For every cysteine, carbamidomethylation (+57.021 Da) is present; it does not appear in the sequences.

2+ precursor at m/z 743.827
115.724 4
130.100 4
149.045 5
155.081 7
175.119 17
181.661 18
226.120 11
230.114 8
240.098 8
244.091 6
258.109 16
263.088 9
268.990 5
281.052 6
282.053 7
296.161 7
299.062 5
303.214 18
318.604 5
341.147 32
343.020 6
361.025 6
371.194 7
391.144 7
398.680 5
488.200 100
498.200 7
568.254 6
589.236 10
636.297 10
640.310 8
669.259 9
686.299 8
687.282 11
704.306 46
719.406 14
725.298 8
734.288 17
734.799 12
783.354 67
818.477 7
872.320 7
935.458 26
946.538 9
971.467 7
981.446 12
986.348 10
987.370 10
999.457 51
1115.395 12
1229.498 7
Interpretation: KNDM(ox)QAPPTPGADE 0.90
Formula: C60H95N17O25S
Calculated mass: 1485.6406 Da
Explained intensity: 56%
Cleavages seen: 5 of 13
Protein: NADH-quinone oxidoreductase subunit E (nuoE, P9WIV5)
Taxon: Mycobacterium tuberculosis
Precursor neutral mass: 1485.639 Da
Order not shown by the fragments: K1-A6, P8-T9, G11-A12, D13-E14
Peak assignments: 488.200 -> y5 | 783.354 -> y8 | 999.457 -> b9 | 704.306 -> b6 | 341.147 -> b3-NH3 | 935.458 -> b9-CH4SO | 981.446 -> b9-H2O | 687.282 -> b6-NH3 | 226.120 -> b2-NH3 | 263.088 -> y2 | 686.299 -> y7 | 971.467 -> a9 | 155.081 -> internal PG | 296.161 -> internal PPT | 391.144 -> y4 | 244.091 -> internal GAD

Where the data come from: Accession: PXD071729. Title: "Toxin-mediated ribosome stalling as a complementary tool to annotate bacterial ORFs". The sample material stems from Mycobacterium tuberculosis H37Rv. Peptides were generated by digestion with trypsin. The instrument in this experiment was Orbitrap Eclipse.